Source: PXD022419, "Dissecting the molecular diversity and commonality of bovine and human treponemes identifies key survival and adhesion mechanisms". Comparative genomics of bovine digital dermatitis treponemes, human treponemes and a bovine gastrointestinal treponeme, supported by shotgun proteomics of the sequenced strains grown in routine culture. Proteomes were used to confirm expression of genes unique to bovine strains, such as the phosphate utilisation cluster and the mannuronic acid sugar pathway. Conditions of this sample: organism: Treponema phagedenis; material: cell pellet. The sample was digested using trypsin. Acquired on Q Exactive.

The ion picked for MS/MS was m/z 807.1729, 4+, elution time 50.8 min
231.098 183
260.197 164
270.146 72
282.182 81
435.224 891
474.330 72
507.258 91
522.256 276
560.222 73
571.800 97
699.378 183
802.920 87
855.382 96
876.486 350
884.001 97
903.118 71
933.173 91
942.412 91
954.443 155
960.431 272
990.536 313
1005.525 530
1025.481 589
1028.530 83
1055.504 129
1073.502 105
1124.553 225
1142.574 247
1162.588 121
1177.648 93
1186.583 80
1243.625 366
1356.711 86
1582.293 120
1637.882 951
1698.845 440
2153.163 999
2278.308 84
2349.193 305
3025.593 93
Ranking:
  AETEEGKQSISGGSVKPALLTHESEWTLLK	0.90
PTMs: none
Elemental formula: C141H229N37O49
Explained intensity: 56%
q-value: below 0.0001
From protein: Arginine--tRNA ligase (argS, A0AAE6IVN8)
Protein positions: 482-511
Stretches of unproven order: A1-E2, T3-E5, G6-S9, S11-K16, P17-L19, S24-W26, T27-L28, L29-K30
Identified fragments: 231.10 is internal ET; 260.20 is y2; 282.18 is internal PAL; 474.33 is y4; 560.22 is b5; 571.80 is y9^2; 802.92 is precursor-NH3^4; 855.38 is b8-H2O; 876.49 is y7; 942.41 is b9-H2O; 960.43 is b9; 1005.53 is y8; 1055.50 is b10-H2O; 1073.50 is b10; 1124.55 is y9-H2O; 1142.57 is y9; 1243.63 is y10; 1356.71 is y11; 1637.88 is y14; 2153.16 is y20; 3025.59 is y28